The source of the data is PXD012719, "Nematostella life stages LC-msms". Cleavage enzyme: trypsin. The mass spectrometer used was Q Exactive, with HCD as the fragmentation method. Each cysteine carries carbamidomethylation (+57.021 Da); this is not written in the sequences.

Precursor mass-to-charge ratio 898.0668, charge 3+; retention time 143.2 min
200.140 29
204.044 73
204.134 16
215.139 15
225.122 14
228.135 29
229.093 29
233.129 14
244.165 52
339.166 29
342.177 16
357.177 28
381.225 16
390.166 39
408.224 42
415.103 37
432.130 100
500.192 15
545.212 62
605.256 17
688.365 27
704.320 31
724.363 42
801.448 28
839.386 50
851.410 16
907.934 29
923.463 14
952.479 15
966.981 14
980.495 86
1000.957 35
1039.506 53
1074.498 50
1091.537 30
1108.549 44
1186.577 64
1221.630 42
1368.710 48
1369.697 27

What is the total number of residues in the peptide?
A total of 22 residues.

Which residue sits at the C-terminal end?
Residue: lysine (K).

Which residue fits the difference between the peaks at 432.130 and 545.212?
The step is 113.082; leucine or isoleucine (L/I) has residue mass 113.084 and matches it.

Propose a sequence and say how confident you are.
[Carbamyl]-CNNIFGEGEEMFLQGNEIWHPK
Confidence: 0.85
Other contenders: something unlisted 0.15

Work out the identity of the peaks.
200.140  int NI-CO
204.044  b1
228.135  int NI
229.093  int NN
244.165  y2
339.166  int NEI-H2O
342.177  int NNI
357.177  int NEI
381.225  y3
415.103  b3-NH3
432.130  b3
545.212  b4
907.934  y15++
923.463  y7
980.495  y8
1000.957  y17++
1074.498  y18++
1091.537  y9-NH3
1108.549  y9
1221.630  y10
1368.710  y11

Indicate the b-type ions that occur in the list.
b1, b3 and b4.

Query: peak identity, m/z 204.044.
The ion b1 gives the peak at m/z 204.044; it corresponds to the first residue (C), charge 1+.

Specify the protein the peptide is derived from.
LIM zinc-binding domain-containing protein (NEMVEDRAFT_v1g164443, A7RZ98), residues 238 to 259.